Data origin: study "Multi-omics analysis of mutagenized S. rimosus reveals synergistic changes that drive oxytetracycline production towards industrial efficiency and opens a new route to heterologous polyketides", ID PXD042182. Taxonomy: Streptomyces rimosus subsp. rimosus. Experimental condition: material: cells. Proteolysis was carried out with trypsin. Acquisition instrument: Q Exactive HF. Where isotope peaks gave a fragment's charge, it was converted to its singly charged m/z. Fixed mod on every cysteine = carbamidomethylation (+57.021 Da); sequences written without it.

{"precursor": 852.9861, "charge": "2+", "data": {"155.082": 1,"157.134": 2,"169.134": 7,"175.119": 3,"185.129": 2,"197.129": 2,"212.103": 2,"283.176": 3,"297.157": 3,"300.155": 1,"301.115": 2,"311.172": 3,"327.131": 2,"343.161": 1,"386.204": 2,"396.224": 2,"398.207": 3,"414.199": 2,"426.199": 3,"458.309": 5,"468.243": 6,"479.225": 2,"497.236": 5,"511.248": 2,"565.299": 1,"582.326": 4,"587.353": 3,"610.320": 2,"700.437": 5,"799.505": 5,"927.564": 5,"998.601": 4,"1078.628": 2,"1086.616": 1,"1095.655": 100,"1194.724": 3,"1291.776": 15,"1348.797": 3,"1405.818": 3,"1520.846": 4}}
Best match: IADGGPVPAQVLEGLLR
Match confidence: 99%
PTMs: none; Calculated monoisotopic mass: 1703.9570 Da; Bonds covered: 13 of 16; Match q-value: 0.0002; Species: Streptomyces rimosus; Measured neutral mass: 1703.958 Da; Residues the ladder does not order: I1-A2, G14-L16
Annotated peaks: internal-GP = 155.082; a2 = 157.134; internal-PV-28 = 169.134; y1 = 175.119; b2 = 185.129; internal-PV = 197.129; internal-GGP = 212.103; internal-PAQ = 297.157; b3 = 300.155; internal-ADGG = 301.115; internal-GGPV = 311.172; internal-DGGP = 327.131; a5 = 386.204; internal-VPAQ = 396.224; b5 = 414.199; y4 = 458.309; b6 = 511.248; a7 = 582.326; y5 = 587.353; b7 = 610.320; y6 = 700.437; y7 = 799.505; y8 = 927.564; y9 = 998.601; y10-17 = 1078.628; y10 = 1095.655; y11 = 1194.724; y12 = 1291.776; y13 = 1348.797; y14 = 1405.818; y15 = 1520.846